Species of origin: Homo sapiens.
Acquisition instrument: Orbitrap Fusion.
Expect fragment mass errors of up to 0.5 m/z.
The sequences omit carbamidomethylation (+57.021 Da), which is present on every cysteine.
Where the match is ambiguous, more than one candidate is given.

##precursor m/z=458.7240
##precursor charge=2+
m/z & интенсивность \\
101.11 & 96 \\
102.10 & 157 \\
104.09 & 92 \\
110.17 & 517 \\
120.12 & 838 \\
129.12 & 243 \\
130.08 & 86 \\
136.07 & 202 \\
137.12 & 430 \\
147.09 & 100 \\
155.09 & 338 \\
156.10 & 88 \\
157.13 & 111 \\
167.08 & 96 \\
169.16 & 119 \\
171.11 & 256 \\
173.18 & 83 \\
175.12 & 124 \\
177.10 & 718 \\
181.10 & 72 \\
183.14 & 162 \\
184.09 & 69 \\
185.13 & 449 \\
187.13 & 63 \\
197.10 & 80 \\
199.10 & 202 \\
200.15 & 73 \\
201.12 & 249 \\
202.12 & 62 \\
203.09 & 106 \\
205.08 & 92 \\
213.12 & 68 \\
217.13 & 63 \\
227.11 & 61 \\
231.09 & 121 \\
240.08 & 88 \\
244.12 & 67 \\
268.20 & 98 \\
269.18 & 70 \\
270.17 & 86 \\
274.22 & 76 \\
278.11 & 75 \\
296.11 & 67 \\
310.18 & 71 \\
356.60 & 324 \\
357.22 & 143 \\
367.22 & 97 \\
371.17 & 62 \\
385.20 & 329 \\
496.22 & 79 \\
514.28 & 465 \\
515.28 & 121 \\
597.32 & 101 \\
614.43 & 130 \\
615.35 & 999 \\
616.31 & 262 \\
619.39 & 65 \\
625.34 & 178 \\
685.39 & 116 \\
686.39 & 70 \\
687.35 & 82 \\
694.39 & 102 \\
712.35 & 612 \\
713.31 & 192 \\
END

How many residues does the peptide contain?
Peptide length = 8 residues.

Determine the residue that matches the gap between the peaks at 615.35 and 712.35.
Here the gap is 97.00, a match for proline (P) with its residue mass of 97.05.

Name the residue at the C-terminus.
It is arginine (R).

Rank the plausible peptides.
{"GFPTEAER(+10.01)": 0.99}

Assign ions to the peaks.
y(1) 185.13
y(3) 385.20
y(4) 514.28
y(5) 615.35
y(6) 712.35
y(6)++ 356.60
b(2) 205.08
y(1)-H2O 167.08
y(2)-H2O 296.11
y(3)-H2O 367.22
y(4)-H2O 496.22
y(5)-H2O 597.32
y(6)-H2O 694.39
b(2)-H2O 187.13
a(2) 177.10
a(3) 274.22
imm F 120.12
y(4) iso1 515.28
y(5) iso1 616.31
y(6) iso1 713.31

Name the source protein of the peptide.
Tetratricopeptide repeat protein 27 (TTC27, Q6P3X3), residues 11 to 18.

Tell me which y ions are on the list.
y1, y3, y4, y5 and y6.

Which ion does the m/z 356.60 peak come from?
m/z 356.60, ion y(6)++, the last 6 residues (PTEAER), charge 2+.

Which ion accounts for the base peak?
The peak at m/z 615.35 is the ion y(5), which here means the last 5 residues (TEAER), charge 1+.